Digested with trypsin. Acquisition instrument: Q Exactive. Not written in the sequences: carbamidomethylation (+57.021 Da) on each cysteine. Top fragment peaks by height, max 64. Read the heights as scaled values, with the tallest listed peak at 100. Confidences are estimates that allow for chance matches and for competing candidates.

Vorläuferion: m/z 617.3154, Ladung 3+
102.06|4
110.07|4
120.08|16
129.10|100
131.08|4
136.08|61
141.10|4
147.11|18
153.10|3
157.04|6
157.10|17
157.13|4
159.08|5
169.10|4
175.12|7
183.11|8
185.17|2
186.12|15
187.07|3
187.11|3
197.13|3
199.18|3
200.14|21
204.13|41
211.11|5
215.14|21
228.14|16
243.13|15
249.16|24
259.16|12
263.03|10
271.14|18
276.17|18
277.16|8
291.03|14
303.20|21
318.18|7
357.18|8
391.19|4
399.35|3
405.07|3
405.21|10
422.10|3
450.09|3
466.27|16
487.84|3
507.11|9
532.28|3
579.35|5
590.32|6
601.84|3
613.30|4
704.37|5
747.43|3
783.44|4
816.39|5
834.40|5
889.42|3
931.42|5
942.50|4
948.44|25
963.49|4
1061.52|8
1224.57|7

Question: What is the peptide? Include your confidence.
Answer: GVNLEIYLDENGKSNGK [almost certain]

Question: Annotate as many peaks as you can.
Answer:
102.06 immonium E
129.10 a2
136.08 immonium Y
147.11 y1
157.10 b2
186.12 y2-H2O
187.11 y2-NH3
200.14 NL-CO internal
204.13 y2
215.14 LE-CO internal
228.14 NL internal
243.13 LE internal
249.16 IY-CO internal
271.14 b3
277.16 IY internal
318.18 y3
357.18 NLE internal
405.21 y4
590.32 y6
704.37 y7
816.39 y8-NH3
931.42 y9-NH3
948.44 y9
1061.52 y10
1224.57 y11

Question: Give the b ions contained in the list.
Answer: b2 and b3.

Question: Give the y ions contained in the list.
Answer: y1, y2, y3, y4, y6, y7, y9, y10 and y11.

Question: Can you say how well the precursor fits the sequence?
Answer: Calculation gives m/z 617.3145, hence an error of +1.4 ppm.

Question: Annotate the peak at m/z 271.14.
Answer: The ion b3 gives the peak at m/z 271.14; it corresponds to the first 3 residues (GVN), charge 1+.